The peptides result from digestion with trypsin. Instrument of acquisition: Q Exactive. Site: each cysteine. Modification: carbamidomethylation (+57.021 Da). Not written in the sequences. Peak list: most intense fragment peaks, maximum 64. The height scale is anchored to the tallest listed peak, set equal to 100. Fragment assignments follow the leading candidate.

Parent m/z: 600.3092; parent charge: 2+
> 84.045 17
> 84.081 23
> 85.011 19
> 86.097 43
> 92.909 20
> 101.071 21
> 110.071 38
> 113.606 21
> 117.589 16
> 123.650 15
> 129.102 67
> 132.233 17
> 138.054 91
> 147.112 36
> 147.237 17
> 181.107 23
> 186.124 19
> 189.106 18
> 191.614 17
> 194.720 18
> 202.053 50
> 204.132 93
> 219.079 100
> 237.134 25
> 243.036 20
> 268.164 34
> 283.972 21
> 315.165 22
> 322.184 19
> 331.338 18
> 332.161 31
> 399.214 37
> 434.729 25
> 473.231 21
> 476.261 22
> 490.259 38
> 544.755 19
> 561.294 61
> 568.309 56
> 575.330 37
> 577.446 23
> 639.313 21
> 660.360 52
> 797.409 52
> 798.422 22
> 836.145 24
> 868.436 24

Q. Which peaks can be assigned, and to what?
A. 147.112 is y1 | 204.132 is y2 | 490.259 is y5 | 561.294 is y6 | 660.360 is y7 | 797.409 is y8 | 399.214 is y8++ | 434.729 is y9++ | 219.079 is b2 | 332.161 is b3 | 639.313 is b6 | 868.436 is b9 | 129.102 is y1-H2O | 186.124 is y2-H2O | 315.165 is y3-NH3 | 473.231 is y5-NH3 | 268.164 is b3-CH4SO | 476.261 is b5-CH4SO | 575.330 is b6-CH4SO | 568.309 is precursor-CH4SO++ | 237.134 is internal-HV | 322.184 is internal-LAH | 84.045 is imm. Q-NH3 | 84.081 is imm. K-NH3 | 86.097 is imm. L/I | 101.071 is imm. Q | 110.071 is imm. H

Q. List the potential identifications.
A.
  AM(ox)LAHVASAQGK (prob. 99%)